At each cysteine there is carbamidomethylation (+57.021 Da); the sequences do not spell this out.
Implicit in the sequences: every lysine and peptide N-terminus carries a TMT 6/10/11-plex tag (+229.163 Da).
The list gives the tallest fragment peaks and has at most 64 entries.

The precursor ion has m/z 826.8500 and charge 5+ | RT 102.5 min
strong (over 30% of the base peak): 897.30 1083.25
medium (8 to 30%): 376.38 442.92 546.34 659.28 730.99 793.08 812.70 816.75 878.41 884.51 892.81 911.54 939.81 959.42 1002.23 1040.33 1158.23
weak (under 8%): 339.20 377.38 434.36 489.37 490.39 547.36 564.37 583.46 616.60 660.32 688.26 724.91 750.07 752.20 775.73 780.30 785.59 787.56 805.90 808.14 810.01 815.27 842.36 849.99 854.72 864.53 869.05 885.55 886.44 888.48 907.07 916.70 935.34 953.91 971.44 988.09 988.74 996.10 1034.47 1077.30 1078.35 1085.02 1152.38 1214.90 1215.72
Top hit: RKPPVPLDWAEVQSQGEANADQQNEPQLGLK (confidence 0.99)
Mods: only the fixed ones
Formula: C173[13C]12H296N47[15N]3O56
Calculated monoisotopic mass: 4129.2165 Da
Error: -0.7 ppm
Explained intensity: 56%
Bonds covered: 9 of 30
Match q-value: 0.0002
Protein: SUMO-activating enzyme subunit 2 (Uba2, Q9Z1F9)
Protein positions: 276-306
Taxon: Mus musculus
Neutral mass: 4129.214 Da
Marked peaks: 1083.25 = b25(3+), 546.34 = y3, 812.70 = a3, 442.92 = y6(2+), 1158.23 = b27(3+), 878.41 = b20(3+) or y14(2+), 816.75 = b18(3+), 730.99 = b15(3+), 793.08 = b17(3+), 884.51 = y6, 376.38 = y1, 959.42 = b22(3+), 489.37 = y2, 547.36 = y3 isotope, 885.55 = y6 isotope, 490.39 = y2 isotope, 377.38 = y1 isotope

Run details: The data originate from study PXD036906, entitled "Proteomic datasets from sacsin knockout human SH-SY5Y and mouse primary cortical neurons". In terms of species, the sample is from Mus musculus. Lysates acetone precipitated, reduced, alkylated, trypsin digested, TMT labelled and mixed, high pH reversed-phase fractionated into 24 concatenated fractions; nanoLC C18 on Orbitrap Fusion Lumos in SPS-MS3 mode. The proteins were cleaved with trypsin. The fragments were produced by CID. Expect fragment mass errors of up to 0.5 m/z.